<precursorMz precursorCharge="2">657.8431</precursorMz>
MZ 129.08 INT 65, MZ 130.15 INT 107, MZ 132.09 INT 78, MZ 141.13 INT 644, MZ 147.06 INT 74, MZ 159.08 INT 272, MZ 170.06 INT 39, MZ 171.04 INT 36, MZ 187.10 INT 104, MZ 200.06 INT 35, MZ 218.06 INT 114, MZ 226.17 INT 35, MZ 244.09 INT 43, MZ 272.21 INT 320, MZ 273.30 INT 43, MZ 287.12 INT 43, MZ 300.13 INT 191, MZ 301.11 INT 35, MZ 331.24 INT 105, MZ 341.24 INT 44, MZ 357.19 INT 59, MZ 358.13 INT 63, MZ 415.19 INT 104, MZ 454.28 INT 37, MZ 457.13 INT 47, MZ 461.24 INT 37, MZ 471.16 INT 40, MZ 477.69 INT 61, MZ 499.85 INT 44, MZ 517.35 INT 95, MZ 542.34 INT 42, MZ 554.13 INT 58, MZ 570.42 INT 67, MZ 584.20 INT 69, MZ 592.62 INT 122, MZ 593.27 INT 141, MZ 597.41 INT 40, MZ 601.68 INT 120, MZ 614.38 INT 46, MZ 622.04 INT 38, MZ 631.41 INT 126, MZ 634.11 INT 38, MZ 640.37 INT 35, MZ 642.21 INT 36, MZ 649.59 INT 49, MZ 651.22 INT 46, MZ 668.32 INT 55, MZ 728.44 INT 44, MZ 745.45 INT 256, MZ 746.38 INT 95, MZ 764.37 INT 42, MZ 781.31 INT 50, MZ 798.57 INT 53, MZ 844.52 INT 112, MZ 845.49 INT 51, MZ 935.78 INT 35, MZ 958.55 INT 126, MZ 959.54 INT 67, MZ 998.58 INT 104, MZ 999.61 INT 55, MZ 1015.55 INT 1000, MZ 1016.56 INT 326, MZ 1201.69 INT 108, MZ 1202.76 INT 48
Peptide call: IWGNVNNGEIAK
Confidence: 99%
Chemical formula: C58H91N17O18
Precursor mass error: -0.9 ppm
Share of listed intensity explained: 66%
Cleavages seen: 10 of 11
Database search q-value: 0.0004
Protein: Aspartate-semialdehyde dehydrogenase (Ccel_2591, B8I6S7)
Location: 221-232
Neutral mass: 1313.672 Da
Identified fragments: [(1015.55, "y10"), (1016.56, "y10 isotope"), (272.21, "a2"), (159.08, "imm. W"), (745.45, "y7"), (300.13, "b2"), (958.55, "y9"), (631.41, "y6"), (592.62, "y11-H2O 2+"), (601.68, "y11 2+"), (218.06, "y2"), (844.52, "y8"), (1201.69, "y11"), (130.15, "y1-NH3"), (331.24, "y3"), (998.58, "y10-NH3"), (517.35, "y5"), (746.38, "y7 isotope"), (147.06, "y1"), (570.42, "b5"), (959.54, "y9 isotope"), (129.08, "y1-H2O"), (357.19, "b3"), (999.61, "y10-NH3 isotope"), (798.57, "b7"), (845.49, "y8 isotope"), (1202.76, "y11 isotope"), (614.38, "y6-NH3"), (728.44, "y7-NH3"), (542.34, "a5"), (454.28, "b4-NH3")]

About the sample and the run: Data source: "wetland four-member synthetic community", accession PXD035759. Experimental condition: organism: Ruminiclostridium cellulolyticum + Desulfovibrio vulgaris + Methanospirillum hungatei + Methanosaeta concilii; strain: H10 + Hildenborough + JF-1 + GP6; material: cells (quad-culture cell pellet); medium: modified VM medium with 10 g/L cellulose. Protein cleavage by trypsin. Spectra were acquired by HCD fragmentation; the instrument was LTQ Orbitrap Elite. MS2 resolution: low (0.5 m/z tolerance).